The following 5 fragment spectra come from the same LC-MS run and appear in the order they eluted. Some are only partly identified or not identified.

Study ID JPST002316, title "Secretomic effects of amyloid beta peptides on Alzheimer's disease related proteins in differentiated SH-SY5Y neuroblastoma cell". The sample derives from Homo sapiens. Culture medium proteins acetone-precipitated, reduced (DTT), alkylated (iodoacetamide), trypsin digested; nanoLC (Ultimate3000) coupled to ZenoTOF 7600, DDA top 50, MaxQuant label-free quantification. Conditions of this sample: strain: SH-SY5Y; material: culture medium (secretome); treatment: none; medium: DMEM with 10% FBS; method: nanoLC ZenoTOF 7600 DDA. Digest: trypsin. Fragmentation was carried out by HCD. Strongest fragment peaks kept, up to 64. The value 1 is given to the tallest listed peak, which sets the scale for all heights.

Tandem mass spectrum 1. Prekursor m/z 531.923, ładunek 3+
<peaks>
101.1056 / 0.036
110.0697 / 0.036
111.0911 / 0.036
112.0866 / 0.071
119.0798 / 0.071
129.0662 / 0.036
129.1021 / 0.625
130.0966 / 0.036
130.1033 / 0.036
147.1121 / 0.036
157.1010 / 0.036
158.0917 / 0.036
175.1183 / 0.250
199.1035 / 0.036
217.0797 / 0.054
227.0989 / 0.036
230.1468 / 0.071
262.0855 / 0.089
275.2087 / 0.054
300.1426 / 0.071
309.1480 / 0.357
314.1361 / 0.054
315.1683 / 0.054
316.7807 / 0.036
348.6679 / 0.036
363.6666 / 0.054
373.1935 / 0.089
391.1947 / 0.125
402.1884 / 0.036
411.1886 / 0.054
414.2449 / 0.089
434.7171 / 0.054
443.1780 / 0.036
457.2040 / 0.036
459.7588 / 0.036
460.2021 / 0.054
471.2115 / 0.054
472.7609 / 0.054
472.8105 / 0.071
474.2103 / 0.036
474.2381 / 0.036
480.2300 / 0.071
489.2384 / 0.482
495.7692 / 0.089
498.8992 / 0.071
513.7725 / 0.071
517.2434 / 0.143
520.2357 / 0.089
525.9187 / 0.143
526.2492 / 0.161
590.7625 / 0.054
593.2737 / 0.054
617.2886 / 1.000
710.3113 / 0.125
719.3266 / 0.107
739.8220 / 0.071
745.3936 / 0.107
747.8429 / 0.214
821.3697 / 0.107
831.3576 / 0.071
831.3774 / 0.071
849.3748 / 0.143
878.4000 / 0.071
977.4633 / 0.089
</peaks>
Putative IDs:
1) VGTRC(+71.04)C(+57.02)TKPESER, 0.75
2) none of these, 0.25
Fragment annotation: 112.0866: Imm-R-17 | 129.1021: a2 | 158.0917: y1-17 | 175.1183: y1 | 217.0797: internal ES | 230.1468: a3 | 262.0855: internal C(+57.02)T | 300.1426: y5-18^2+ | 309.1480: y5^2+ | 314.1361: internal PES | 373.1935: y6^2+ | 391.1947: y3 | 414.2449: b4 | 443.1780: internal PESE | 480.2300: b8-18^2+ | 489.2384: b8^2+ | 498.8992: y12^3+ | 520.2357: y4 | 525.9187: precursor-18^3+ | 526.2492: precursor-17^3+ | 590.7625: y9^2+ | 593.2737: b10-18^2+ | 617.2886: y5 | 710.3113: b12^2+ | 719.3266: y11^2+ | 745.3936: y6 | 747.8429: y12^2+ | 821.3697: a7 | 831.3576: b7-18 | 849.3748: b7 | 977.4633: b8

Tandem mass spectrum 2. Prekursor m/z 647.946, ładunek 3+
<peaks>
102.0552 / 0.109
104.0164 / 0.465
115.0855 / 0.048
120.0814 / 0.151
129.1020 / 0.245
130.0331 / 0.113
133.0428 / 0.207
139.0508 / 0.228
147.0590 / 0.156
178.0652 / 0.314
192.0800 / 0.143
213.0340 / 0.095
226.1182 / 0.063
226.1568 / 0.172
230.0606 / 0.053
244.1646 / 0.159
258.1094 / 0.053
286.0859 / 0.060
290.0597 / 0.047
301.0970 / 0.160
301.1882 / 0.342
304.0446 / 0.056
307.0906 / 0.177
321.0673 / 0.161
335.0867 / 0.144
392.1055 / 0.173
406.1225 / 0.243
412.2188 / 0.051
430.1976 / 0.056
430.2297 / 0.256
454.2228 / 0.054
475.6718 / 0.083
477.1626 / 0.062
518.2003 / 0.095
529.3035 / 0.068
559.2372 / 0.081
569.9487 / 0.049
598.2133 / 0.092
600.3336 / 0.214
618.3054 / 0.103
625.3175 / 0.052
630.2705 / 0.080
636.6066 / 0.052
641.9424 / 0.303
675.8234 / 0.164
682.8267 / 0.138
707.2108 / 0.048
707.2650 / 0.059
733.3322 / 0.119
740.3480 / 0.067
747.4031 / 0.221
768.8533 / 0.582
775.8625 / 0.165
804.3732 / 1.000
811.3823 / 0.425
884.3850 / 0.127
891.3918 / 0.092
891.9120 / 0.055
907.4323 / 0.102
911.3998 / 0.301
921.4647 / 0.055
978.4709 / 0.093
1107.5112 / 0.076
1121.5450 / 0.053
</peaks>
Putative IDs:
1) C(+57.02)C(+71.04)AADDKEAC(+57.02)FAVEGPK, 0.90
Fragment annotation: 102.0552: Imm-E | 120.0814: Imm-F | 129.1020: y1-18 | 133.0428: a1 | 226.1568: y2-18 | 244.1646: y2 | 258.1094: internal AAD | 301.1882: y3 | 307.0906: a2 | 335.0867: b2 | 406.1225: b3 | 412.2188: y4-18 | 430.2297: y4 | 454.2228: y8^2+ | 477.1626: b4 | 518.2003: b9^2+ | 529.3035: y5 | 598.2133: b10^2+ | 600.3336: y6 | 618.3054: y11^2+ | 641.9424: precursor-18^3+ | 675.8234: y12^2+ | 707.2108: b6 | 707.2650: b12^2+ | 733.3322: y13^2+ | 747.4031: y7 | 768.8533: y14^2+ | 804.3732: y15^2+ | 891.3918: y16^2+ | 907.4323: y8 | 978.4709: y9 | 1107.5112: y10

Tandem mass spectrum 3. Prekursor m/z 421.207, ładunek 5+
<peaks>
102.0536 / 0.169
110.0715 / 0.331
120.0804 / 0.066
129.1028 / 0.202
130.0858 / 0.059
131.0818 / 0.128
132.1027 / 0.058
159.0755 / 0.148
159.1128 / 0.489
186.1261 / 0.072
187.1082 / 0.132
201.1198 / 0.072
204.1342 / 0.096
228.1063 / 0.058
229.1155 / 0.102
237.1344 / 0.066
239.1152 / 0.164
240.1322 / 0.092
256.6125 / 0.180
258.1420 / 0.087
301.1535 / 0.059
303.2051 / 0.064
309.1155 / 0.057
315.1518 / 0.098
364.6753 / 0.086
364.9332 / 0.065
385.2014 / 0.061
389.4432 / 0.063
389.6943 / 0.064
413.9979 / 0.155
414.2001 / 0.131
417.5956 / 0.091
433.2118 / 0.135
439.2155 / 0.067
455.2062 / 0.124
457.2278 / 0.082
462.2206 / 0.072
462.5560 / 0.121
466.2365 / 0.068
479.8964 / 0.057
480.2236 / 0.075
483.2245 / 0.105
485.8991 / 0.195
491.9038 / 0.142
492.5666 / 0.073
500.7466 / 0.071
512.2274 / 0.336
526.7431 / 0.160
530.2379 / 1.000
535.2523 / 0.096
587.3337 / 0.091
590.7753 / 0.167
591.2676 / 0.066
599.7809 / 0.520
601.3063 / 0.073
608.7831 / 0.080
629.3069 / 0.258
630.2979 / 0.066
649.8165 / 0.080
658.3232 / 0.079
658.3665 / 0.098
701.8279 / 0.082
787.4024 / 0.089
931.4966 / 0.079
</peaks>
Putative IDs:
1) HTFSGVASVESS(-18.01)SGEAFHVGK, 0.45
2) HTFSGVASVESSS(-18.01)GEAFHVGK, 0.20
3) HTFSGVASVESSSGE(-18.01)AFHVGK, 0.10
4) HTFSGVASVES(-18.01)SSGEAFHVGK, 0.05
5) none of these, 0.20
Fragment annotation (best match): 110.0715: Imm-H | 120.0804: Imm-F | 129.1028: y1-18 | 130.0858: y1-17 | 131.0818: internal AS-28 | 159.0755: internal AS | 186.1261: y2-18 | 187.1082: y2-17 | 204.1342: y2 | 228.1063: b4-18^2+ | 237.1344: internal HV | 239.1152: b2 | 256.6125: b5-18^2+ | 303.2051: y3 | 315.1518: b6^2+ | 385.2014: y7-18^2+ | 414.2001: y8-17^2+ | 417.5956: precursor-18^5+ | 439.2155: y13^3+ | 455.2062: b4-18 | 457.2278: y9-18^2+ | 466.2365: y9^2+ | 491.9038: y15^3+ | 500.7466: y10^2+ | 512.2274: b5-18 | 530.2379: b5 | 535.2523: y11-18^2+ | 587.3337: y5 | 599.7809: y12-18^2+ | 601.3063: a6 | 608.7831: y12^2+ | 629.3069: b6 | 649.8165: y13-17^2+ | 658.3232: y13^2+ | 658.3665: y6 | 701.8279: y14^2+ | 787.4024: y7

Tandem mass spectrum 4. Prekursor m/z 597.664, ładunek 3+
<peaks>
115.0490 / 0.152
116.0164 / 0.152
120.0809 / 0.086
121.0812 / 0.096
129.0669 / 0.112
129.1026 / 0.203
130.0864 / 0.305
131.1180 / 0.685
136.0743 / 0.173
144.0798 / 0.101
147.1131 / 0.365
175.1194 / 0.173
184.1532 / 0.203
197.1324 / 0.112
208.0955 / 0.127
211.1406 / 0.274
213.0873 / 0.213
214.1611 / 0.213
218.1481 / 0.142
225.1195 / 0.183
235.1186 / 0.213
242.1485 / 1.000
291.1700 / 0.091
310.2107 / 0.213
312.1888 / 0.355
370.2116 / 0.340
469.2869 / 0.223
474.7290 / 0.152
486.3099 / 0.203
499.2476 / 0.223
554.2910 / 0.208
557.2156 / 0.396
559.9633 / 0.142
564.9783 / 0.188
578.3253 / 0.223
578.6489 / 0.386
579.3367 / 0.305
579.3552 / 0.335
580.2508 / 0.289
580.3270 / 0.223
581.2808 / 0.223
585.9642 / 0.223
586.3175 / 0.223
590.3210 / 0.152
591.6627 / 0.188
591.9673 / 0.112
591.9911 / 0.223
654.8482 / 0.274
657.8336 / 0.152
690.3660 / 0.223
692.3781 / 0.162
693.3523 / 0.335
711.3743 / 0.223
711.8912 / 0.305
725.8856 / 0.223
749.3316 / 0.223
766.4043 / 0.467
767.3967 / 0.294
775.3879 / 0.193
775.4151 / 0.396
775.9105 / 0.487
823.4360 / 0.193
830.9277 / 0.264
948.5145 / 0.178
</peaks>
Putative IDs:
1) LQQLEDKLNNELLAK with a sodium ion in place of a proton (+21.982 Da) (unlocalised), 0.90
Fragment annotation: 129.1026: y1-18 | 130.0864: y1-17 | 147.1131: y1 | 218.1481: y2 | 225.1195: b2-17 | 242.1485: b2 | 370.2116: b3 | 559.9633: y14^3+ | 578.3253: y5-17 | 590.3210: y10^2+ | 591.6627: precursor-18^3+ | 591.9911: precursor-17^3+ | 654.8482: y11^2+ | 711.3743: y12^2+ | 766.4043: y13-18^2+ | 775.4151: y13^2+ | 775.9105: y13^2+ iso1 | 823.4360: y7 | 830.9277: y14-17^2+

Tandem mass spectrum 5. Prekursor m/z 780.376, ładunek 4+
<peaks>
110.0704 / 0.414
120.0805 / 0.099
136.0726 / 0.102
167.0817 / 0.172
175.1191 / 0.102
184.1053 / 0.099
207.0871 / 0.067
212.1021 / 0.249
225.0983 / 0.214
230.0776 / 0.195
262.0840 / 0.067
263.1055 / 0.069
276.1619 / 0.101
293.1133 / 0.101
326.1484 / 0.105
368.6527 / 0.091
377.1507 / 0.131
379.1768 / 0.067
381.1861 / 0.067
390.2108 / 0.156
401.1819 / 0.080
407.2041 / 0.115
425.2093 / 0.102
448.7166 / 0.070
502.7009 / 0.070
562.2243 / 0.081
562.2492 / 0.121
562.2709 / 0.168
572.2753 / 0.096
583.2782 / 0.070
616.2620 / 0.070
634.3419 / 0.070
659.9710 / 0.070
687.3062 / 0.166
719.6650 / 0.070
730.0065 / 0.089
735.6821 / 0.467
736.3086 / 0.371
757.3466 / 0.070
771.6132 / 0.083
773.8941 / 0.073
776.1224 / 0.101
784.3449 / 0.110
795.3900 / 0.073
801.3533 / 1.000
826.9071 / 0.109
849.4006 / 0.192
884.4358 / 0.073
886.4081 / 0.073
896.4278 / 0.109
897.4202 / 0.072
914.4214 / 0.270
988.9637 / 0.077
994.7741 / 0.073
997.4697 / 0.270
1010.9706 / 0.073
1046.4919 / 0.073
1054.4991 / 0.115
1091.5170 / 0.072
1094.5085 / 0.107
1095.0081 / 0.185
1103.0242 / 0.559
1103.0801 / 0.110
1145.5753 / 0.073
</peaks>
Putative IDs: not identified